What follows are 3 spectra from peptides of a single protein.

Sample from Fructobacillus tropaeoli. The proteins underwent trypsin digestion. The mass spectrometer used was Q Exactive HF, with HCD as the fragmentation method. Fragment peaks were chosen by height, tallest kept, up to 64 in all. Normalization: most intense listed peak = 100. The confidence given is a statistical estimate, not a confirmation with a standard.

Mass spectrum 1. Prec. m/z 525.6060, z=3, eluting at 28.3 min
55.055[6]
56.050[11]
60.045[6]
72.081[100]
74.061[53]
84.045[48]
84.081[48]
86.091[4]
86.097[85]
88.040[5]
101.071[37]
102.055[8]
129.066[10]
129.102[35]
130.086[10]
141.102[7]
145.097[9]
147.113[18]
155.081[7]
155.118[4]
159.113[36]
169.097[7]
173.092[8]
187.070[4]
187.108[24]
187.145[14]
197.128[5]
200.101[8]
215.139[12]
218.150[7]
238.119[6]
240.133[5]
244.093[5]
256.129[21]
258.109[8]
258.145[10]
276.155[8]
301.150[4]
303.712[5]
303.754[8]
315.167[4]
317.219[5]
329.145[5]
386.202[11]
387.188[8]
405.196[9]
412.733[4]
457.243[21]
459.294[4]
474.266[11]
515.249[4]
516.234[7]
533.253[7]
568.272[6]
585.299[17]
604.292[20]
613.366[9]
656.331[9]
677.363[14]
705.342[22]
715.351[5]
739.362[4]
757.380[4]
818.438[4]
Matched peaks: y(1) 147.11, y(1)++ 74.06, y(2) 276.16, y(3) 405.20, y(4) 533.25, y(5) 604.29, y(6) 705.34, y(7) 818.44, b(3) 315.17, b(4) 386.20, b(5) 457.24, b(6) 585.30, b(7) 656.33, b(8) 757.38, y(1)-H2O 129.10, y(1)-NH3 130.09, y(2)-H2O 258.15, y(3)-H2O 387.19, y(4)-H2O 515.25, y(4)-NH3 516.23, y(14)-NH3++ 715.35, b(6)-NH3 568.27, b(8)-H2O 739.36, internal-ADA 258.11, internal-QAT 301.15, internal-AQE 329.15, imm E-H2O 84.05, imm K-NH3 84.08, imm L/I 86.10, imm D 88.04, imm Q 101.07, imm E 102.06
Candidates, best first: {"KADAAQATLTAQEEK": "confident, 99%"}

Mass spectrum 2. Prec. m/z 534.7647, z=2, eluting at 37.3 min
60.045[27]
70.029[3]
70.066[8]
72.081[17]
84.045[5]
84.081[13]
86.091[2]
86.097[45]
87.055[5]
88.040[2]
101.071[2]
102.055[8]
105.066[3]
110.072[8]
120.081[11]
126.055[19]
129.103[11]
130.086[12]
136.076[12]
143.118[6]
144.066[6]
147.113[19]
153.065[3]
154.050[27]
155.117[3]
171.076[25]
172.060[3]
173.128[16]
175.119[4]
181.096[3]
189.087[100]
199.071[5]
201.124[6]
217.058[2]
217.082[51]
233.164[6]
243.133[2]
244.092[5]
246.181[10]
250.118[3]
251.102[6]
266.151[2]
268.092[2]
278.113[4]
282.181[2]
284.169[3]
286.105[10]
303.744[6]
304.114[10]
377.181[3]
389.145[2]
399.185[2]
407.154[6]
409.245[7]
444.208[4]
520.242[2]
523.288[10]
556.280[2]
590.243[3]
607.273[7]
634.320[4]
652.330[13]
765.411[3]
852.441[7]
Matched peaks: y(1) 147.11, y(2) 246.18, y(3) 409.25, y(4) 523.29, y(5) 652.33, y(6) 765.41, y(7) 852.44, b(2) 217.08, b(3) 304.11, y(1)-H2O 129.10, y(1)-NH3 130.09, y(5)-H2O 634.32, b(2)-H2O 199.07, b(3)-H2O 286.11, b(4)-H2O 399.19, a(1) 60.05, a(2) 189.09, internal-SL-CO 173.13, internal-SL 201.12, internal-LE 243.13, internal-EN 244.09, internal-NY-CO 250.12, internal-NY 278.11, internal-NYV 377.18, internal-ENY-H2O 389.15, internal-ENY 407.15, internal-SLEN 444.21, internal-LENY 520.24, imm V 72.08, imm E-H2O 84.05, imm K-NH3 84.08, imm L/I 86.10, imm N 87.06, imm E 102.06, imm Y 136.08
Candidates, best first: {"SESLENYVK": "confident, 99%"}

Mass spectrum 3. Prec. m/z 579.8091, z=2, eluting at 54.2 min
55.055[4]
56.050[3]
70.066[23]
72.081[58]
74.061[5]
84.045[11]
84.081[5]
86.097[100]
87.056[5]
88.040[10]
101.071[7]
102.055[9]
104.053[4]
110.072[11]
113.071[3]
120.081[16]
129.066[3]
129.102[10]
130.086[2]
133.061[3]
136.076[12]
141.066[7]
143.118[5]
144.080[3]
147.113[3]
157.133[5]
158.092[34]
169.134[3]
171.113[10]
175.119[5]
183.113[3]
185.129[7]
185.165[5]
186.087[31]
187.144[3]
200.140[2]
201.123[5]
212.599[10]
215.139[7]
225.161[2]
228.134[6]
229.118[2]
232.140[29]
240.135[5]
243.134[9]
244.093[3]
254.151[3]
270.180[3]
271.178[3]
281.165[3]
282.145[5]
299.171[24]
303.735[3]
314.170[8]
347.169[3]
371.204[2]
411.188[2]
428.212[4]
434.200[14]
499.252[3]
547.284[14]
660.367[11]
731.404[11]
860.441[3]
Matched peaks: y(1) 175.12, y(2) 232.14, y(3) 347.17, y(4) 434.20, y(5) 547.28, y(6) 660.37, y(7) 731.40, y(8) 860.44, b(2) 186.09, b(3) 299.17, b(4) 428.21, b(5) 499.25, b(3)-NH3 282.15, b(4)-NH3 411.19, a(1) 87.06, a(2) 158.09, a(3) 271.18, internal-AL-CO 157.13, internal-IS-H2O 183.11, internal-AL 185.13, internal-IS 201.12, internal-LE-CO 215.14, internal-LE 243.13, internal-ALE 314.17, imm E-H2O 84.05, imm L/I 86.10, imm D 88.04, imm E 102.06
Candidates, best first: {"NALEALISDGR": "confident, 99%"}

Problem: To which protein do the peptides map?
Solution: Ribonuclease Y (rny, A0A3F3HFS2).

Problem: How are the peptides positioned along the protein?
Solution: KADAAQATLTAQEEK (127-141), NALEALISDGR (266-276), SESLENYVK (433-441).

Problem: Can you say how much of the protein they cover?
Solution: 35 of its 518 residues (7%).